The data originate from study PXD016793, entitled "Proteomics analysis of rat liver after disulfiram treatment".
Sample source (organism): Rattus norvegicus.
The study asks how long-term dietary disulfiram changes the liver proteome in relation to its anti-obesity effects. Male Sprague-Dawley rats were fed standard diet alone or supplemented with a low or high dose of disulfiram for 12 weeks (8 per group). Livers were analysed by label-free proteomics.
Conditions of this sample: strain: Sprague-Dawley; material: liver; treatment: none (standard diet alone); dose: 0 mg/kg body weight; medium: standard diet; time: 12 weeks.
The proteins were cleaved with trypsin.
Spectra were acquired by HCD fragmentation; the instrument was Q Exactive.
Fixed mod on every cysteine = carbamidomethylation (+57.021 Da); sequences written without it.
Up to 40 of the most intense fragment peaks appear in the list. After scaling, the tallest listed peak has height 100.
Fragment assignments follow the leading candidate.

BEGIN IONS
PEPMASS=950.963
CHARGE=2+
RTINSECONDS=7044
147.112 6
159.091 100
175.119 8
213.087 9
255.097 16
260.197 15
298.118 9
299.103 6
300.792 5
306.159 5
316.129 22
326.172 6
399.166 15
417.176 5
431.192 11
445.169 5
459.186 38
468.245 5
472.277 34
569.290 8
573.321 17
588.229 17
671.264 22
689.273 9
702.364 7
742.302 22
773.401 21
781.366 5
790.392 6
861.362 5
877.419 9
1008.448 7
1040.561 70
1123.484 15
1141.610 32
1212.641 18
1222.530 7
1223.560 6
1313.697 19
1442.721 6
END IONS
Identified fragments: [(147.112, "y1"), (159.091, "imm W"), (213.087, "internal PD"), (255.097, "b2-H2O"), (260.197, "y2"), (298.118, "internal EW-H2O"), (316.129, "internal EW"), (326.172, "internal PDI"), (399.166, "internal WET-H2O"), (417.176, "internal WET"), (431.192, "a3"), (445.169, "internal EWE"), (459.186, "b3"), (468.245, "internal PAVAE"), (472.277, "y4"), (569.290, "internal PAVAET"), (573.321, "y5"), (588.229, "b4"), (671.264, "b5-H2O"), (689.273, "b5"), (702.364, "y6"), (742.302, "b6-H2O"), (773.401, "y7"), (861.362, "b7"), (1040.561, "y10"), (1141.610, "y11"), (1212.641, "y12"), (1313.697, "y13"), (1442.721, "y14")]
Leading candidate: [Acetyl]-TEWETATPAVAETPDIK (confidence 99%)
Theoretical neutral mass: 1899.9102 Da
Intensity explained: 87%
Bonds covered: 11 of 16
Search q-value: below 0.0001
Protein match: Small ribosomal subunit protein uS7 (Rps5, P24050)
Residues: 2-18
Species: Rattus norvegicus